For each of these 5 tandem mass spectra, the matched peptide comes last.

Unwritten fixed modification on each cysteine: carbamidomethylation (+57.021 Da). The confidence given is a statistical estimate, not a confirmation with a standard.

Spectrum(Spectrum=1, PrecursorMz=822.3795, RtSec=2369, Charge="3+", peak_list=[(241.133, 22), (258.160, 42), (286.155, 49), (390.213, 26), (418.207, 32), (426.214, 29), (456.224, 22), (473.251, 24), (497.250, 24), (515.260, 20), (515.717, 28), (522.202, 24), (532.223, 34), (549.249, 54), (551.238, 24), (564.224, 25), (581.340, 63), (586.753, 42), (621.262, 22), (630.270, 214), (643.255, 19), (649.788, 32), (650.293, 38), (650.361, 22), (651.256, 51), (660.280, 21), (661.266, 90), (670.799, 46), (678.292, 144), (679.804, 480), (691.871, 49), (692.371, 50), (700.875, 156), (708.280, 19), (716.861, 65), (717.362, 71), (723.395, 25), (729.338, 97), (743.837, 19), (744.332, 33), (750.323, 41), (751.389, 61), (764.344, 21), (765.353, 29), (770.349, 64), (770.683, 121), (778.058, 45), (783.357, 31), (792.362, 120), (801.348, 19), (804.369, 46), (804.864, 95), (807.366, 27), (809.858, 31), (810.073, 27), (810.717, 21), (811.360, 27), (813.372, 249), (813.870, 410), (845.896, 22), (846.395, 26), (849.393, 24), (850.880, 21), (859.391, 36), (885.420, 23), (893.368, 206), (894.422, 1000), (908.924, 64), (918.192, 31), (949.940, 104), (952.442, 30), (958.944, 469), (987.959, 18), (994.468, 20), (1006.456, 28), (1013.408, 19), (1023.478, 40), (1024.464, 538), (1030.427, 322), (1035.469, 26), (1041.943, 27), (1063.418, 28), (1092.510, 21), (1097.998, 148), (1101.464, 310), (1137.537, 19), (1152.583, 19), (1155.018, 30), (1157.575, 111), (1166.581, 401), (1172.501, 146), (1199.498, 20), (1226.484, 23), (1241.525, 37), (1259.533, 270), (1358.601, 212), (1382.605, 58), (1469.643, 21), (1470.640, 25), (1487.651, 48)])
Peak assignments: 845.896 y15++; 894.422 y16++; 958.944 y17++; 1024.464 y18++; 1097.998 y19++; 1155.018 y20++; 770.349 y20+++; 418.207 b4+; 549.249 b5+; 678.292 b6+; 885.420 y16-H2O++; 949.940 y17-H2O++; 532.223 b5-NH3+; 660.280 b6-H2O+; 661.266 b6-NH3+; 390.213 a4+; 650.293 a6+; 522.202 int NFME; 770.683 y20+++ 13C; 846.395 y15++ 13C
Call: GVNFMEPGTEVYEGMIVGEHNR, probability 90%
Elemental formula: C106H161N29O35S2 | Monoisotopic mass: 2464.1151 Da | Mass error: +0.6 ppm | Share of listed intensity explained: 34% | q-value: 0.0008 | Observed mass: 2464.117 Da

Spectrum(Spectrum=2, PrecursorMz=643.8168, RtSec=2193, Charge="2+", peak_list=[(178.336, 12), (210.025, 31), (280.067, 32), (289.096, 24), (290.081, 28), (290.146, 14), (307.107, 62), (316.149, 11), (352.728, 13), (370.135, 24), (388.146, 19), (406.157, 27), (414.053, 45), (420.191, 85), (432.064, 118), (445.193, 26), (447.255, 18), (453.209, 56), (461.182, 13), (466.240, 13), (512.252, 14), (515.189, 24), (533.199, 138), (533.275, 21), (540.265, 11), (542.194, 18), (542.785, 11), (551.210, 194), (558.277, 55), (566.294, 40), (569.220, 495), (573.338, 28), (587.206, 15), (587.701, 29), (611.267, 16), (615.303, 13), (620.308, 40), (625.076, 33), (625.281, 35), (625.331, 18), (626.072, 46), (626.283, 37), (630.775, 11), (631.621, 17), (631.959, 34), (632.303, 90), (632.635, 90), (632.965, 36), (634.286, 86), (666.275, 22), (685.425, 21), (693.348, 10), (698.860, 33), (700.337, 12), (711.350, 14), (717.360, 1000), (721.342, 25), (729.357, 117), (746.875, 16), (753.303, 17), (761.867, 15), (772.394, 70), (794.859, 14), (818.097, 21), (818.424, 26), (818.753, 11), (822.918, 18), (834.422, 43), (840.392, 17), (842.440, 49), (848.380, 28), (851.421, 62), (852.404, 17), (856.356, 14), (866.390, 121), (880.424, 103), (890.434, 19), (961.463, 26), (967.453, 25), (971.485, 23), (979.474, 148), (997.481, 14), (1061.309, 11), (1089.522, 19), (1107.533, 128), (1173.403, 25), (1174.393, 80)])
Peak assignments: 290.146 y2+; 453.209 y3+; 566.294 y4+; 729.357 y5+; 842.440 y6+; 971.485 y7+; 542.785 y8++; 316.149 b3+; 445.193 b4+; 558.277 b5+; 721.342 b6+; 834.422 b7+; 997.481 b8+; 711.350 y5-H2O+; 540.265 b5-H2O+; 979.474 b8-H2O+; 693.348 a6+
Call: SDLEIYLYDR, probability 90%
Elemental formula: C58H87N13O20 | Monoisotopic mass: 1285.6190 Da | Mass error: +0.0 ppm | Share of listed intensity explained: 14% | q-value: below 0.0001 | Observed mass: 1285.619 Da

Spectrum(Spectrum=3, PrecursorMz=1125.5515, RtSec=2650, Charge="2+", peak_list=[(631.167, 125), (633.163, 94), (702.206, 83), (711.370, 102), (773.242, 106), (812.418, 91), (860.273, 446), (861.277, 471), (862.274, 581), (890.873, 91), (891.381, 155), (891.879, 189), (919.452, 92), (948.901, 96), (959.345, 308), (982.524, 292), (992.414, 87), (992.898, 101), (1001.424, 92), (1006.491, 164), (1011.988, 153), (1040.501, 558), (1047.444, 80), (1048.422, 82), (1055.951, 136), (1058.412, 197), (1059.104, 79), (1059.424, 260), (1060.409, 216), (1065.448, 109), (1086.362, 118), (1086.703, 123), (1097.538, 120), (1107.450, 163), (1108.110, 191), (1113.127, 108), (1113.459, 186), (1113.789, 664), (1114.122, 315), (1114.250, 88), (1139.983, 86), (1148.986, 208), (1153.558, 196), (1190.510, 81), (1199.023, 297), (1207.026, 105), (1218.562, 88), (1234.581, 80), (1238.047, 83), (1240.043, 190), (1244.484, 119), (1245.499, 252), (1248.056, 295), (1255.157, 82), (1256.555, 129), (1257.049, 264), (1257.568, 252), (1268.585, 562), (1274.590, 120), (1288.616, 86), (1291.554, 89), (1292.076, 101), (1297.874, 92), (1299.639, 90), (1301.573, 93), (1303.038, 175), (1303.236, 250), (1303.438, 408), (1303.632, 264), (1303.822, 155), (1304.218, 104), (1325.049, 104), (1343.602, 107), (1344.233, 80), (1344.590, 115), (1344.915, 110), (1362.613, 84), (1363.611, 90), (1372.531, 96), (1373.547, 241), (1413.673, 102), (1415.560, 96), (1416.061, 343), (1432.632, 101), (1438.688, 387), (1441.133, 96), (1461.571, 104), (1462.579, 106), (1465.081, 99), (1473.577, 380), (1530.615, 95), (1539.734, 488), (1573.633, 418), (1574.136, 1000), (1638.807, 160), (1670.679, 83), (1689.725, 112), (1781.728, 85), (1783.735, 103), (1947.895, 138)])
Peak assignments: 919.452 y8+; 1006.491 y9+; 1153.558 y10+; 1268.585 y11+; 1438.688 y13+; 1539.734 y14+; 1638.807 y15+; 1011.988 y19++; 1040.501 y20++; 711.370 b8+; 812.418 b9+; 982.524 b11+; 1097.538 b12+; 1947.895 b19+
Call: AVGPTGEVTGIDFSENMLEVGK, probability 90%
Elemental formula: C97H156N24O35S | Monoisotopic mass: 2249.0886 Da | Mass error: -0.1 ppm | Share of listed intensity explained: 19% | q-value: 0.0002 | Observed mass: 2249.088 Da

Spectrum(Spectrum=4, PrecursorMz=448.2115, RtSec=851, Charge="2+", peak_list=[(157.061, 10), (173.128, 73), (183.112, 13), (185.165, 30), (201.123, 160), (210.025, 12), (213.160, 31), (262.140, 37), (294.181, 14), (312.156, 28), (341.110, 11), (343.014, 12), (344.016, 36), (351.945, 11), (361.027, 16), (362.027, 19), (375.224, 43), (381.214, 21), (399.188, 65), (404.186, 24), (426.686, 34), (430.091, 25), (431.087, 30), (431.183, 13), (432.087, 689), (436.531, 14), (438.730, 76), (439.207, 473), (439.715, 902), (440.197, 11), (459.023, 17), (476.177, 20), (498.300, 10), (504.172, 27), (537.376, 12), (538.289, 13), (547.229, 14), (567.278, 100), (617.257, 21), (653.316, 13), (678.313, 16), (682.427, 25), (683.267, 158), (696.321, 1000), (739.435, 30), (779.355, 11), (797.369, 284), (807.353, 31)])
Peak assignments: 262.140 y2+; 375.224 y3+; 538.289 y4+; 653.316 y5+; 341.110 b3-NH3+; 504.172 b4-NH3+; 617.257 b5-NH3+; 439.207 p-H2O++
Call: QNDYLDK, probability 90%
Elemental formula: C38H58N10O15 | Monoisotopic mass: 894.4083 Da | Mass error: +0.2 ppm | Share of listed intensity explained: 13% | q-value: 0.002 | Observed mass: 894.408 Da

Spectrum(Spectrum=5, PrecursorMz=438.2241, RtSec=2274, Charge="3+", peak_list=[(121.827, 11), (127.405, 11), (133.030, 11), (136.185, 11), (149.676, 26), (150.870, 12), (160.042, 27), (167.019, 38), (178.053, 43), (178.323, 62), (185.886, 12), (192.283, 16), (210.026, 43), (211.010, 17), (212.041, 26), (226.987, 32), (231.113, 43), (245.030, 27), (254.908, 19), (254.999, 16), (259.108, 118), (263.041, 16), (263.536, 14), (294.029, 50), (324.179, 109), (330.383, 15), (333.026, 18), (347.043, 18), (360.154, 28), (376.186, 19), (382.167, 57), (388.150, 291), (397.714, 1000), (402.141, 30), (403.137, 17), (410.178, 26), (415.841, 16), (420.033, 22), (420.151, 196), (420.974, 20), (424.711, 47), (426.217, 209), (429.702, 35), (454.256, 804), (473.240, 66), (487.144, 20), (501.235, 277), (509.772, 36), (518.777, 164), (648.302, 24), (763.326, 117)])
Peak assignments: 324.179 y5++; 397.714 y6++; 454.256 y7++; 518.777 y8++; 509.772 y8-H2O++; 259.108 b2-H2O+; 388.150 b3-H2O+; 501.235 b4-H2O+; 648.302 b5-H2O+
Call: EFELFHYLSK, probability 90%
Elemental formula: C64H89N13O17 | Monoisotopic mass: 1311.6499 Da | Mass error: +0.4 ppm | Share of listed intensity explained: 64% | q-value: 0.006 | Observed mass: 1311.650 Da

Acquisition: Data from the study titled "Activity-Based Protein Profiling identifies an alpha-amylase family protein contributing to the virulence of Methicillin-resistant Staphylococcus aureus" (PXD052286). The sample analysed here came from Staphylococcus aureus. Recorded for this sample: strain: USA300 JE2; material: cells; medium: tryptic soy agar with 100 mM MgCl2; time: 24 h growth; extract: streptavidin enrichment of probe-labelled proteins. Digestion was done with trypsin. Instrument: LTQ Orbitrap, CID.